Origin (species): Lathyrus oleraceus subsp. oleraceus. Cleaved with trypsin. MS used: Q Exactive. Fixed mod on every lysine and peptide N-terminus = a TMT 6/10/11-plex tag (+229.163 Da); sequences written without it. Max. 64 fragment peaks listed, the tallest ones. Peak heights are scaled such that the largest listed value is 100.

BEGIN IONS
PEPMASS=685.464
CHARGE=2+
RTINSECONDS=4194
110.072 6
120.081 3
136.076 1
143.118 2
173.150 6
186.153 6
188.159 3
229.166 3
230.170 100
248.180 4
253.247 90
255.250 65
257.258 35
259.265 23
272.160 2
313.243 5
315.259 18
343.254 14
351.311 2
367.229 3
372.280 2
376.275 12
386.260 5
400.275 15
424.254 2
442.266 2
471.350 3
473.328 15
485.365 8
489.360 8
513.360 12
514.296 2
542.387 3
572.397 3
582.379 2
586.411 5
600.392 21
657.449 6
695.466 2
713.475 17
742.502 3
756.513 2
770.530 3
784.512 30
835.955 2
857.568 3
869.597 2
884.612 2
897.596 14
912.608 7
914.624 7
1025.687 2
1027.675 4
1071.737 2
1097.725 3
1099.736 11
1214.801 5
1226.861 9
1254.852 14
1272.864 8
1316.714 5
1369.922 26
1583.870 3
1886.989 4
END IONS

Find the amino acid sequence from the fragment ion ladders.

Converting the precursor at m/z 685.464 (2+) to neutral mass gives 1368.913 Da.

y fragments, read from the C-terminus, starting with one water and one proton (19.018):
y2 473.328: +454.310 = possibly K(+229.16) + P
y3 586.411: +113.083 = L/I
y4 657.449: +71.038 = A
y5 770.530: +113.081 = L/I
y6 857.568: +87.038 = S
y8 1027.675: +170.107 = possibly A + V, or G + L/I
MH+ - last y ion: 342.25 = L/I with the terminal +229.16

b ions: N-terminus first, starting mass one proton (1.007):
b1 343.254: +342.247 = L/I with the terminal +229.16
b2 400.275: +57.021 = G
b3 513.360: +113.085 = L/I
b4 600.392: +87.032 = S
b5 713.475: +113.083 = L/I
b6 784.512: +71.037 = A
b7 897.596: +113.084 = L/I
b8 1254.852: +357.256 = K(+229.16)
Remaining mass between the last b ion and MH+ - H2O: 97.06 = P

The sequence assigned to this spectrum is IGLSLALKP, and its computed mass is 1368.911 Da. The steps do not tell L from I, so the letters chosen there are not shown by the ladders.

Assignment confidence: very strong
Peaks accounted for:
intact tag	230.17
b6	784.51
p	1369.92
b4	600.39
a1	315.26
b5	713.48
b2	400.28
y2	473.33
b7	897.60
b1	343.25
b8	1254.85
b3	513.36
a8	1226.86
a3	485.37
y4	657.45
y3	586.41
y8	1027.68
int ALK	542.39
a4	572.40
y6	857.57
y5	770.53
b5-H2O	695.47
a6	756.51
b4-H2O	582.38
a2	372.28
int SLA	272.16
a7	869.60